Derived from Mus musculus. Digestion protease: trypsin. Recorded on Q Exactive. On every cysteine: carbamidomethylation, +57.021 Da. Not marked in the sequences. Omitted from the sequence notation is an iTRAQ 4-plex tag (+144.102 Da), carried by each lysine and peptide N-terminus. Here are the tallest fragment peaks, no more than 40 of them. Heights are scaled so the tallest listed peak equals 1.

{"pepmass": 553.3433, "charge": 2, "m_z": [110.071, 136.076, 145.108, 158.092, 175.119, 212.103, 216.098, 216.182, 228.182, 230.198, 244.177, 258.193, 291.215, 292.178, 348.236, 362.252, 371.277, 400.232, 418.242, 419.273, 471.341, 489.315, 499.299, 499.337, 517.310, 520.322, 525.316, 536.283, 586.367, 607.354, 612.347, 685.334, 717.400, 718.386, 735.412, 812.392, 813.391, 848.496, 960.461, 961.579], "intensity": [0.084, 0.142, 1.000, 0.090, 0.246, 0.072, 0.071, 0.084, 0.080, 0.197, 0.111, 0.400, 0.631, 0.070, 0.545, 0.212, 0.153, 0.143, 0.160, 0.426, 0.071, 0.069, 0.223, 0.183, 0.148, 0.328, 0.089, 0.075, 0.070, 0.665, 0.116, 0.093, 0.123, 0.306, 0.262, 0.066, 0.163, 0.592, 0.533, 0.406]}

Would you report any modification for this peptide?
Modifications to report: none.

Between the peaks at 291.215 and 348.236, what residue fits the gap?
gap=57.021; residue=glycine (G); residue mass=57.021

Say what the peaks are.
y1 = 291.22; y2 = 348.24; y3 = 419.27; y4 = 520.32; y5 = 607.35; y6 = 735.41; y7 = 848.50; b1 = 258.19; b2 = 371.28; b3 = 499.34; b4 = 586.37; y6-18 = 717.40; y6-17 = 718.39; a1 = 230.20; a3 = 471.34; QS internal = 216.10; intact tag = 145.11

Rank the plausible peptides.
ILQSTAGK (confident, 99%)

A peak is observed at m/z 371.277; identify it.
The peak at m/z 371.277 is the ion b2, which here means the first 2 residues (IL), charge 1+.

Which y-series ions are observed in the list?
y1, y2, y3, y4, y5, y6 and y7.